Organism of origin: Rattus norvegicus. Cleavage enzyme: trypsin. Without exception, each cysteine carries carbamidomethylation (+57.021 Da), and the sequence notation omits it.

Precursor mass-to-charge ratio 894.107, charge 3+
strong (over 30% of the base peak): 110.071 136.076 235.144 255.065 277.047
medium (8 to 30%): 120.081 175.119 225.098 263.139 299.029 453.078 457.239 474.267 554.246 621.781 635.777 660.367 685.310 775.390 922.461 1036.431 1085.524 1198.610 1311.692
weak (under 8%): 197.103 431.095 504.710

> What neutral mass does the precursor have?
2679.299 Da, which is the difference m/z − 1.00728 multiplied by 3.

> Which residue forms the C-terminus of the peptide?
R, that is, arginine.

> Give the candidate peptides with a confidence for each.
YVSHFETDGPHVLLYFDSVPTTR, probability 99%

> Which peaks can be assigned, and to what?
y1+ 175.119; y4+ 474.267; y6+ 660.367; y7+ 775.390; y8+ 922.461; y9+ 1085.524; y10+ 1198.610; y11+ 1311.692; b2+ 263.139; b9+ 1036.431; b11++ 635.777; b12++ 685.310; y4-NH3+ 457.239; a2+ 235.144; SH-CO internal 197.103; SH internal 225.098; imm. H 110.071; imm. F 120.081; imm. Y 136.076

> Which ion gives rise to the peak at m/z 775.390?
The ion at m/z 775.390 is y7+, corresponding to the last 7 residues (DSVPTTR), charge 1+.